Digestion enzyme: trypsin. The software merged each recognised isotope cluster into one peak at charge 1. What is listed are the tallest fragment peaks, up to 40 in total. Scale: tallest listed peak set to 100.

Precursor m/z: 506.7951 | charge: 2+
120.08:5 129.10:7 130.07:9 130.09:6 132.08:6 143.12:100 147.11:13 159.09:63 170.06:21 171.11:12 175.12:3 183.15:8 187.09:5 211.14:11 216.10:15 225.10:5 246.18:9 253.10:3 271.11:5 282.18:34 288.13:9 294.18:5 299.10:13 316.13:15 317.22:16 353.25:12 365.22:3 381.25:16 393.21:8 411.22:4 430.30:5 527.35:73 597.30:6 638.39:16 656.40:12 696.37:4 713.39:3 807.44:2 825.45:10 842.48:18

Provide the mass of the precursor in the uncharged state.
From (m/z − 1.00728) × 2 we get 1011.576 Da.

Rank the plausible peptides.
1. GIWEPLAVK [99%]

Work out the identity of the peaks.
y1+ +K 147.11
y2+ +V 246.18
y3+ +A 317.22
y4+ +L 430.30
y5+ +P 527.35
y6+ +E 656.40
y7+ +W 842.48
b2+ +GI 171.11
b6+ 696.37
y1-H2O+ 129.10
y1-NH3+ 130.09
y6-H2O+ 638.39
y7-NH3+ 825.45
a2+ 143.12
internal-PL-CO 183.15
internal-PL 211.14
internal-PLA 282.18
internal-WE-CO 288.13
internal-WE 316.13
internal-PLAV 381.25
internal-EPLA 411.22
imm(W) 159.09

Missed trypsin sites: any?
None were missed.

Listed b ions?
b2 and b6.